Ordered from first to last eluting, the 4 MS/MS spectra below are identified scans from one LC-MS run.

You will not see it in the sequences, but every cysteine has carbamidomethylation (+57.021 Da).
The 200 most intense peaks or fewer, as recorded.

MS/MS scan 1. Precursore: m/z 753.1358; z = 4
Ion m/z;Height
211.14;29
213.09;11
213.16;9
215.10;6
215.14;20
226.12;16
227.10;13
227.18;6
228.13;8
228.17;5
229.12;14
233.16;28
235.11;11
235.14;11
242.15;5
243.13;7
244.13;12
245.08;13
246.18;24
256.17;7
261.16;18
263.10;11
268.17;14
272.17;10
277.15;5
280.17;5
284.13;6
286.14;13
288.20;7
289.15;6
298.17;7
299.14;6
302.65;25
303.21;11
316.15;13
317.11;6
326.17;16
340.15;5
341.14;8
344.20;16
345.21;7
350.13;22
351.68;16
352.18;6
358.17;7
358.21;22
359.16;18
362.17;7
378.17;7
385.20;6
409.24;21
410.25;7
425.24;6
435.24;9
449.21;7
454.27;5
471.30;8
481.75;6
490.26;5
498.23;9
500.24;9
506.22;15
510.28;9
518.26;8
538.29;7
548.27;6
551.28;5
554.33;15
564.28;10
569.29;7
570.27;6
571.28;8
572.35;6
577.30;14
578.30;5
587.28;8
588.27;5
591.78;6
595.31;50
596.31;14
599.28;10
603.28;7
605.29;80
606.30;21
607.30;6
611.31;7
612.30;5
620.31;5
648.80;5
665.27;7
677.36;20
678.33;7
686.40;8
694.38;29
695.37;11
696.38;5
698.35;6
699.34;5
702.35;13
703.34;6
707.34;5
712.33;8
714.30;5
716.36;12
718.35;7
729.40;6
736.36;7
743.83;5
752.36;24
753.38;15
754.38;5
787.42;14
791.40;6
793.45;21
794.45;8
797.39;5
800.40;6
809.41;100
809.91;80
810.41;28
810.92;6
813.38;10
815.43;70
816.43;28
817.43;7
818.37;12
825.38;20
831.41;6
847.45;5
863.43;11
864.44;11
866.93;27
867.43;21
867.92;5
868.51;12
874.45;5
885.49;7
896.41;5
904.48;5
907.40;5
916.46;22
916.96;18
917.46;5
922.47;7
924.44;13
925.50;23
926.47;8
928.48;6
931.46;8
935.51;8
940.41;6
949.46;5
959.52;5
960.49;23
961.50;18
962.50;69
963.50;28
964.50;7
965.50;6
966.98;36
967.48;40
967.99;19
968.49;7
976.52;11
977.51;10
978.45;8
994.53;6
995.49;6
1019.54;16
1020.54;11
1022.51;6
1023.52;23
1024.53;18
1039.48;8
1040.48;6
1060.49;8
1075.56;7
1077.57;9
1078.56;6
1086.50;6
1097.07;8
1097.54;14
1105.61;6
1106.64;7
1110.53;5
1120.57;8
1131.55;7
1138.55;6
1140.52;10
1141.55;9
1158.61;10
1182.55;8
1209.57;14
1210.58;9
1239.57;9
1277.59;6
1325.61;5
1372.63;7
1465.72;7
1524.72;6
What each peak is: 246.18 -> y2; 409.24 -> y3; 538.29 -> y4; 595.31 -> y5; 694.38 -> y6; 793.45 -> y7; 1019.54 -> y9; 510.28 -> y9 2+; 1120.57 -> y10; 809.41 -> y14 2+; 866.93 -> y15 2+; 916.46 -> y16 2+; 611.31 -> y16 3+; 966.98 -> y17 2+; 1023.52 -> y18 2+; 1097.07 -> y19 2+; 244.13 -> b2; 359.16 -> b3; 506.22 -> b4; 605.29 -> b5; 702.35 -> b6; 351.68 -> b6 2+; 815.43 -> b7; 962.50 -> b8; 481.75 -> b8 2+; 228.17 -> y2-H2O; 577.30 -> y5-H2O; 289.15 -> y5-H2O 2+; 677.36 -> y6-NH3; 904.48 -> y8-H2O; 226.12 -> b2-H2O; 227.10 -> b2-NH3; 341.14 -> b3-H2O; 587.28 -> b5-H2O; 588.27 -> b5-NH3; 1158.61 -> b10-H2O; 800.40 -> b14-NH3 2+; 211.14 -> int PI; 213.09 -> int DP; 215.10 -> int VD; 215.14 -> int IT; 229.12 -> int EV; 233.16 -> int IF-CO; 235.11 -> int DF-CO; 256.17 -> int VVG; 261.16 -> int IF; 263.10 -> int DF; 286.14 -> int VGE; 316.15 -> int TVD; 326.17 -> int PEV; 344.20 -> int FVP; 350.13 -> int GEY; 358.21 -> int PIF; 425.24 -> int PEVV; 449.21 -> int VGEY; 471.30 -> int PIFI; 498.23 -> int DPER; 572.35 -> int PIFIT; 599.28 -> int PERDT; 352.18 -> b6 2+ isotope; 410.25 -> y3 isotope; 578.30 -> y5-H2O isotope; 596.31 -> y5 isotope; 606.30 -> b5 isotope; 607.30 -> b5 2nd isotope; 794.45 -> y7 isotope; 809.91 -> y14 2+ isotope; 810.41 -> y14 2+ 2nd isotope; 816.43 -> b7 isotope; 817.43 -> b7 2nd isotope; 867.43 -> y15 2+ isotope; 867.92 -> y15 2+ 2nd isotope; 916.96 -> y16 2+ isotope; 917.46 -> y16 2+ 2nd isotope; 963.50 -> b8 isotope; 964.50 -> b8 2nd isotope; 965.50 -> b8 3rd isotope; 967.48 -> y17 2+ isotope; 967.99 -> y17 2+ 2nd isotope; 968.49 -> y17 2+ 3rd isotope; 1020.54 -> y9 isotope
Assignment: DKDFVPIFITVDPERDTPEVVGEYVK via the M+2 peak (confident)

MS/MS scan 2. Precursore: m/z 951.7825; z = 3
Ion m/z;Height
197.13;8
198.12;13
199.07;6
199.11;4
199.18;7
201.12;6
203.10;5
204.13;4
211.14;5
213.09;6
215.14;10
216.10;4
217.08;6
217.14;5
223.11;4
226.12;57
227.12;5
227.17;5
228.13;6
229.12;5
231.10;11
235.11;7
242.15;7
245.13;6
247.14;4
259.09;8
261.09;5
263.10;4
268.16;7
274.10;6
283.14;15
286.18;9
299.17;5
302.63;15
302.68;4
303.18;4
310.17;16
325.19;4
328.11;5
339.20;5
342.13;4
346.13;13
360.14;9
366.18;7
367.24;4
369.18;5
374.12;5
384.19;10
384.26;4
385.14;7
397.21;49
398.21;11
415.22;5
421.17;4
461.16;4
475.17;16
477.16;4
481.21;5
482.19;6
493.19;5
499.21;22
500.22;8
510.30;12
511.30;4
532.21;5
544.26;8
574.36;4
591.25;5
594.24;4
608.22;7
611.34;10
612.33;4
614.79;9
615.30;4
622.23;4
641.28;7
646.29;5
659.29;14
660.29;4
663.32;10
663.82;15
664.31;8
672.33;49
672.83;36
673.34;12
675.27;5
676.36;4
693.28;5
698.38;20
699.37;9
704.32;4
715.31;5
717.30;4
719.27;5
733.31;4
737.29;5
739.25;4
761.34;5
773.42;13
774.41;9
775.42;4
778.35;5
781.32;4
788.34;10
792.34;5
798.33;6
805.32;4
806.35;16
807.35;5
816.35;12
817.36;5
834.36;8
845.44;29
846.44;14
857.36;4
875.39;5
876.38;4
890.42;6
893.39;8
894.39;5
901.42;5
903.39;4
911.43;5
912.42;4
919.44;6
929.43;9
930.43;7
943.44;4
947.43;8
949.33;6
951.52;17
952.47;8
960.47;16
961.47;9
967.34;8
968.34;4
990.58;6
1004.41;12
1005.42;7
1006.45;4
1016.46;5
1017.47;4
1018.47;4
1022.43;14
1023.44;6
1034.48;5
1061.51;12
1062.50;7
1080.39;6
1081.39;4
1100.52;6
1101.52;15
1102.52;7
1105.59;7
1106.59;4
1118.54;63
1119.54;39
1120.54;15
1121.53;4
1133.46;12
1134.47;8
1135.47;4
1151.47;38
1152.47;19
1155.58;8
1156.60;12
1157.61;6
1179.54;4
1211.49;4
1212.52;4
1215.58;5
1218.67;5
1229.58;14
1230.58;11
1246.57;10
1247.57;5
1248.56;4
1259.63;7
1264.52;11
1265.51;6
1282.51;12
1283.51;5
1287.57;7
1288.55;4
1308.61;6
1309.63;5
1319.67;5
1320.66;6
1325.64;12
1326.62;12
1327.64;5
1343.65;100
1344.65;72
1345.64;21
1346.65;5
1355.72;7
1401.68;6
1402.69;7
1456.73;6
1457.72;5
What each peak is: 310.17 -> y2; 397.21 -> y3; 199.11 -> y3 2+; 510.30 -> y4; 611.34 -> y5; 698.38 -> y6; 845.44 -> y7; 960.47 -> y8; 1061.51 -> y9; 1118.54 -> y10; 1343.65 -> y12; 672.33 -> y12 2+; 1456.73 -> y13; 286.18 -> b3; 415.22 -> b4; 544.26 -> b5; 659.29 -> b6; 806.35 -> b7; 893.39 -> b8; 1022.43 -> b9; 1151.47 -> b10; 1282.51 -> b11; 943.44 -> y8-NH3; 1100.52 -> y10-H2O; 1101.52 -> y10-NH3; 1229.58 -> y11-NH3; 614.79 -> y11-H2O 2+; 1325.64 -> y12-H2O; 1326.62 -> y12-NH3; 663.32 -> y12-H2O 2+; 663.82 -> y12-NH3 2+; 268.16 -> b3-H2O; 641.28 -> b6-H2O; 788.34 -> b7-H2O; 875.39 -> b8-H2O; 1004.41 -> b9-H2O; 1133.46 -> b10-H2O; 1264.52 -> b11-H2O; 197.13 -> int IT-H2O; 198.12 -> int PQ-CO; 199.07 -> int SE-H2O; 199.18 -> int LL-CO; 201.12 -> int IS; 203.10 -> int TE-CO; 211.14 -> int LP; 213.09 -> int TE-H2O; 215.14 -> int IT; 217.08 -> int SE; 217.14 -> int ML-CO; 226.12 -> int PQ; 227.17 -> int LL; 231.10 -> int TE; 235.11 -> int FS; 245.13 -> int ML; 259.09 -> int EE; 261.09 -> int EM; 263.10 -> int DF; 274.10 -> int GTD; 283.14 -> int PQG; 328.11 -> int SEE-H2O; 339.20 -> int LPQ; 342.13 -> int TEE-H2O; 346.13 -> int SEE; 360.14 -> int TEE; 374.12 -> int EED; 384.19 -> int PQGT; 421.17 -> int GTDF; 475.17 -> int TEED; 477.16 -> int SEEM; 493.19 -> int FSEE; 499.21 -> int PQGTD; 227.12 -> int PQ isotope; 398.21 -> y3 isotope; 500.22 -> int PQGTD isotope; 511.30 -> y4 isotope; 615.30 -> y11-H2O 2+ isotope; 660.29 -> b6 isotope; 664.31 -> y12-NH3 2+ isotope; 672.83 -> y12 2+ isotope; 846.44 -> y7 isotope; 894.39 -> b8 isotope; 1005.42 -> b9-H2O isotope; 1023.44 -> b9 isotope; 1102.52 -> y10-NH3 isotope; 1119.54 -> y10 isotope; 1120.54 -> y10 2nd isotope; 1121.53 -> y10 3rd isotope; 1134.47 -> b10-H2O isotope; 1135.47 -> b10-H2O 2nd isotope; 1152.47 -> b10 isotope; 1230.58 -> y11-NH3 isotope; 1283.51 -> b11 isotope; 1344.65 -> y12 isotope; 1345.64 -> y12 2nd isotope; 1346.65 -> y12 3rd isotope
Assignment: AITEEDFSEEMLLPQGTDFSTISYK via the M+2 peak (confident)

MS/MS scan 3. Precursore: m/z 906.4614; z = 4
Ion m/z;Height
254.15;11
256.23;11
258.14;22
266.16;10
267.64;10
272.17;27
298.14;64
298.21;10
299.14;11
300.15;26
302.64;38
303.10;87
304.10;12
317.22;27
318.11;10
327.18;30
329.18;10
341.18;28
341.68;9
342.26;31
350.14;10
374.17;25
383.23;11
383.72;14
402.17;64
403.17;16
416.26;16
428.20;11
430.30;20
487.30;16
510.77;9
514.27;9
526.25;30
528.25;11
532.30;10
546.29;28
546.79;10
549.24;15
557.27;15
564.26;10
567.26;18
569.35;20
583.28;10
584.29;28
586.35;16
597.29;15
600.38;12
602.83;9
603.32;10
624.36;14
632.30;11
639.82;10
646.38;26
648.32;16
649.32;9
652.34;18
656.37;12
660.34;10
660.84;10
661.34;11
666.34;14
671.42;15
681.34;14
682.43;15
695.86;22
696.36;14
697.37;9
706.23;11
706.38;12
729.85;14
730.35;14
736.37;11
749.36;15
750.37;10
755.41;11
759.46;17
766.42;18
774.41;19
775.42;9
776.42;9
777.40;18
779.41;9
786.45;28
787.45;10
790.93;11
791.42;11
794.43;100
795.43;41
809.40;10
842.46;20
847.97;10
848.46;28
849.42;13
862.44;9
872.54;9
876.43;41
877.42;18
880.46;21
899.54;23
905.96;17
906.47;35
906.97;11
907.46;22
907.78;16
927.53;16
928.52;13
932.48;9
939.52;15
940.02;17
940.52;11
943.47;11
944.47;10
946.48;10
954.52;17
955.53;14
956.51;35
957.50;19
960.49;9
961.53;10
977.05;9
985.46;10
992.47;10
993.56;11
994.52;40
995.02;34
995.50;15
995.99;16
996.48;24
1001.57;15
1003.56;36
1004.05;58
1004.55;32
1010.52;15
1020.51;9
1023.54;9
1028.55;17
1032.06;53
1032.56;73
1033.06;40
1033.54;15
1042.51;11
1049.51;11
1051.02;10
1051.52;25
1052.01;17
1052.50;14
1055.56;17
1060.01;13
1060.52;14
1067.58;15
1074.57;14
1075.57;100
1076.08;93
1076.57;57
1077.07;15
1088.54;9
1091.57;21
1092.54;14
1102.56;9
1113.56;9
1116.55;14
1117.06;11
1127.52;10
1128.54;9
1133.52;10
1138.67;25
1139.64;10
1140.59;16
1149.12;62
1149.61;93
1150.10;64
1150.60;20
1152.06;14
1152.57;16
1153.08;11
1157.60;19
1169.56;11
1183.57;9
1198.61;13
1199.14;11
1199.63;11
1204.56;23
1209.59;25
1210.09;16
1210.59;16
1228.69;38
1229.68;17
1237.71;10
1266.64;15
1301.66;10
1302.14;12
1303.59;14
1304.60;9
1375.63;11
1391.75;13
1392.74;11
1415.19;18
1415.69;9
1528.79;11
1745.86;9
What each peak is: 317.22 -> y3; 430.30 -> y4; 646.38 -> y6; 759.46 -> y7; 872.54 -> y8; 1001.57 -> y9; 586.35 -> y11 2+; 995.99 -> y18 2+; 1060.01 -> y19 2+; 1116.55 -> y20 2+; 1152.06 -> y21 2+; 1209.59 -> y22 2+; 1301.66 -> y24 2+; 943.47 -> y26 3+; 266.16 -> b2; 584.29 -> b5; 681.34 -> b6; 341.18 -> b6 2+; 794.43 -> b7; 1020.51 -> b9; 510.77 -> b9 2+; 1091.57 -> b10; 546.29 -> b10 2+; 602.83 -> b11 2+; 660.34 -> b12 2+; 695.86 -> b13 2+; 1375.63 -> b25 2+; 1102.56 -> b30 3+; 1051.02 -> y19-H2O 2+; 1051.52 -> y19-NH3 2+; 567.26 -> b5-NH3; 776.42 -> b7-H2O; 777.40 -> b7-NH3; 1302.14 -> b24-H2O 2+; 298.14 -> int PEA; 300.15 -> int ALD; 329.18 -> int LQS; 526.25 -> int PEALD; 597.29 -> int PEALDA; 546.79 -> b10 2+ isotope; 660.84 -> b12 2+ isotope; 661.34 -> b12 2+ 2nd isotope; 696.36 -> b13 2+ isotope; 795.43 -> b7 isotope; 996.48 -> y18 2+ isotope; 1060.52 -> y19 2+ isotope; 1117.06 -> y20 2+ isotope; 1152.57 -> y21 2+ isotope; 1153.08 -> y21 2+ 2nd isotope; 1210.09 -> y22 2+ isotope; 1210.59 -> y22 2+ 2nd isotope
Assignment: KHNGFPIPEALDALQSEMDHYGAVELLSELLGK via the M+1 peak (fairly confident)

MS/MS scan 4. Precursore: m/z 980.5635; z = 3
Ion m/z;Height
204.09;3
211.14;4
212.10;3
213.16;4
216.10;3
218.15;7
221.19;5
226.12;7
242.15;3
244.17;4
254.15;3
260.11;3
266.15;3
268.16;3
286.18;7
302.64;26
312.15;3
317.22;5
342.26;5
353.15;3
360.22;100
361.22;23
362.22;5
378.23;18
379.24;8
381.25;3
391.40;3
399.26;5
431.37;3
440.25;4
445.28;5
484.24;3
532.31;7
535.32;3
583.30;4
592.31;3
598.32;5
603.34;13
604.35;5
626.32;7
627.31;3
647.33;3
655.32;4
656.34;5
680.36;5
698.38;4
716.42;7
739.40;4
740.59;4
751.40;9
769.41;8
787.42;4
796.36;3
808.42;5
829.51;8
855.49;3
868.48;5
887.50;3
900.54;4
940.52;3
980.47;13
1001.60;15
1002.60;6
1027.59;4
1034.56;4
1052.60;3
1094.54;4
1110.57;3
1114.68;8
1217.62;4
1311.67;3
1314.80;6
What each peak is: 218.15 -> y2; 317.22 -> y3; 445.28 -> y5; 532.31 -> y6; 603.34 -> y7; 716.42 -> y8; 829.51 -> y9; 900.54 -> y10; 1001.60 -> y11; 1114.68 -> y12; 1314.80 -> y14; 286.18 -> b3; 399.26 -> b4; 787.42 -> b8; 268.16 -> b3-H2O; 381.25 -> b4-H2O; 698.38 -> b7-H2O; 769.41 -> b8-H2O; 868.48 -> b9-H2O; 216.10 -> int ASG; 242.15 -> int AVA; 604.35 -> y7 isotope; 1002.60 -> y11 isotope
Assignment: SVVLSETAVPSPSSGLLSLITAILASGAVAK via the M+1 peak (fairly confident)

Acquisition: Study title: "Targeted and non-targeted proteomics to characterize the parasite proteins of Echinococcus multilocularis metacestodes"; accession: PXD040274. Species of origin: Echinococcus multilocularis. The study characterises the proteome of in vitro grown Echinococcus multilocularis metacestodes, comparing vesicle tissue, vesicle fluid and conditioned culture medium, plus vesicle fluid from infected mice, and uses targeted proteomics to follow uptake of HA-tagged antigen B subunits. The digesting enzyme was trypsin. Fragmentation = HCD.